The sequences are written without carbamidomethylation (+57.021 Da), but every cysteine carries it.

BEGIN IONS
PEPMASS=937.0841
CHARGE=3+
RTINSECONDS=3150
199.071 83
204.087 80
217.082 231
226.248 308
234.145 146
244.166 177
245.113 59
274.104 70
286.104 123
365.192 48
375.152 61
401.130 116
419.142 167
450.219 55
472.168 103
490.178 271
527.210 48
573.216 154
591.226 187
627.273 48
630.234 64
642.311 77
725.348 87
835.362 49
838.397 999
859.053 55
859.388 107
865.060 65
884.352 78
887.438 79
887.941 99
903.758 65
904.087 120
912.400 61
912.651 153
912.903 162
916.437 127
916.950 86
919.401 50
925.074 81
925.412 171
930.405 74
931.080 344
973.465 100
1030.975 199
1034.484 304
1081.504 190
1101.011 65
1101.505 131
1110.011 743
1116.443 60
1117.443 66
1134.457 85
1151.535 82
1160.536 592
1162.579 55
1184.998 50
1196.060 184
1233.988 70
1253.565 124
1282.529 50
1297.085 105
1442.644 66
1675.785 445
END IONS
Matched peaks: {"234.145": "y2", "450.219": "y4", "1034.484": "y9", "1162.579": "y10", "725.348": "y13++", "1675.785": "y15", "838.397": "y15++", "916.437": "y17++", "973.465": "y18++", "1030.975": "y19++", "1081.504": "y20++", "1110.011": "y21++", "1160.536": "y22++", "1196.060": "y23++", "1253.565": "y24++", "1297.085": "y25++", "865.060": "y25+++", "217.082": "b2", "419.142": "b4", "490.178": "b5", "591.226": "b6", "1134.457": "b12", "1101.011": "y21-H2O++", "1101.505": "y21-NH3++", "1151.535": "y22-H2O++", "199.071": "b2-H2O", "286.104": "b3-H2O", "401.130": "b4-H2O", "472.168": "b5-H2O", "573.216": "b6-H2O", "630.234": "b7-H2O", "1116.443": "b12-H2O", "931.080": "precursor-H2O+++", "274.104": "SDA internal", "375.152": "TSDA internal", "642.311": "PESAEK internal", "1117.443": "b12-H2O M+1"}
Sequence: DTSDATGTDNGVPESAEKPVQMETDSK (confidence 0.99)
Modifications: none
Intensity explained: 74%
Bonds covered: 15 of 26
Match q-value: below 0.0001
Precursor neutral mass: 2808.230 Da
Order not shown by the fragments: D1-T2, G11-V12, P13-E14, S15-E17, P19-E23, T24-D25, S26-K27

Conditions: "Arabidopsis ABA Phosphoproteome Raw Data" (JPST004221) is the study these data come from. Sample source (organism): Arabidopsis thaliana. Experimental condition: strain: Col-0; genotype: wild type; material: shoot; treatment: abscisic acid (ABA); dose: 50 µM; time: 90 min; extract: phosphopeptide enrichment (HAMMOC). Peptides were produced with trypsin as the protease. Fragmentation by HCD; spectra measured on Q Exactive.